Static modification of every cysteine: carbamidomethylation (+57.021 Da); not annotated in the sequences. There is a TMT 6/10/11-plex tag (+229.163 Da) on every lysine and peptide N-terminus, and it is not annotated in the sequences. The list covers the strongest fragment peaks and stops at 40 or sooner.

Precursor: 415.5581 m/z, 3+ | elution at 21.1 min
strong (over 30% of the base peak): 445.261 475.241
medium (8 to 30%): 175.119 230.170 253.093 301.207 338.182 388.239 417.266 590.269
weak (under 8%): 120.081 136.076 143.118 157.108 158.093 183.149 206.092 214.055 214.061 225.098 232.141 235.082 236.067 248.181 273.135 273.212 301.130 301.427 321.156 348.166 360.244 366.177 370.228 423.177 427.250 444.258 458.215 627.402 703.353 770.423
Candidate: ASGPIDHYR, secure, 99%
Modified residues: only the fixed ones; Chemical formula: C52[13C]4H86N15[15N]O16; Calculated mass: 1243.6512 Da; Intensity explained: 87%; Backbone bonds with an ion: 8 of 8; Source protein: Tenascin-R (Tnr, Q8BYI9); Location: 709-717; Measured neutral mass: 1243.652 Da; Order not shown by the fragments: none
Assigned peaks: 175.119 (y1), 338.182 (y2), 475.241 (y3), 590.269 (y4), 703.353 (y5), 301.207 (b1), 388.239 (b2), 445.261 (b3), 770.423 (b6), 157.108 (y1-H2O), 158.093 (y1-NH3), 321.156 (y2-NH3), 458.215 (y3-NH3), 370.228 (b2-H2O), 427.250 (b3-H2O), 273.212 (a1), 360.244 (a2), 417.266 (a3), 225.098 (internal DH-CO), 253.093 (internal DH), 273.135 (internal HY-CO), 301.130 (internal HY), 366.177 (internal IDH), 136.076 (immonium Y), 230.170 (tag ion)

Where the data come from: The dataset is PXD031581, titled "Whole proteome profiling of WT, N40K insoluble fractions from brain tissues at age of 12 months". The sample was sourced from Mus musculus. Conditions of this sample: run type: fraction series; material: hippocampus; time: 12 months of age; extract: RIPA-insoluble fraction (8 M urea, 2% SDS); tmt mix: wild type and N40K transgenic; fraction: 32. Protease used: trypsin. Note that the data were acquired on Q Exactive HF with HCD fragmentation.